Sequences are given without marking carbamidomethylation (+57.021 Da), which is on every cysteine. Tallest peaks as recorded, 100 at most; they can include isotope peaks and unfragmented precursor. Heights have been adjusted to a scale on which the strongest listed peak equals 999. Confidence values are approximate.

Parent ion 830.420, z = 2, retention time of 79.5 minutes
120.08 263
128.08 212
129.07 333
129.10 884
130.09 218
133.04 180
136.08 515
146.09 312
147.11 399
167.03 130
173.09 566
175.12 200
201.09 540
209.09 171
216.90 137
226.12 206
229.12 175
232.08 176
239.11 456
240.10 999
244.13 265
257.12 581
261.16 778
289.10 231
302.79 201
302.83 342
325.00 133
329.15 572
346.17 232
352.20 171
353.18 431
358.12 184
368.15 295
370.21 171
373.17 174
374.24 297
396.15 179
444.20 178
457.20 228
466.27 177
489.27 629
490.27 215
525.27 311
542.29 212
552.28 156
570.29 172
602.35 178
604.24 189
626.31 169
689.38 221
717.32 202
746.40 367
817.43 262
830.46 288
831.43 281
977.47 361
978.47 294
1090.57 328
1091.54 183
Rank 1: AEQQLLCAGSIDINK - very strong
Mods: only the fixed ones; Molecular formula: C69H118N20O25S; Share of listed intensity explained: 45%; Bond coverage: 12 of 14
Peaks accounted for: 147.11 is y1; 261.16 is y2; 374.24 is y3; 489.27 is y4; 602.35 is y5; 689.38 is y6; 746.40 is y7; 817.43 is y8; 977.47 is y9; 201.09 is b2; 329.15 is b3; 457.20 is b4; 129.10 is y1-H2O; 130.09 is y1-NH3; 244.13 is y2-NH3; 552.28 is b5-H2O; 173.09 is a2; 289.10 is int. CAG; 373.17 is int. GSID; 133.04 is C(cam) immonium; 490.27 is y4 13C; 978.47 is y9 13C

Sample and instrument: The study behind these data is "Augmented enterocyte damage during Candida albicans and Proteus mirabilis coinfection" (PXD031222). The study's record names Candida albicans and Proteus mirabilis HI4320. Conditions of this sample: strain: HI4320; medium: KBM cell culture medium; treatment: none (unconditioned medium); time: 5 h. Digestion was done with trypsin. Mass spectrometer: Q Exactive HF.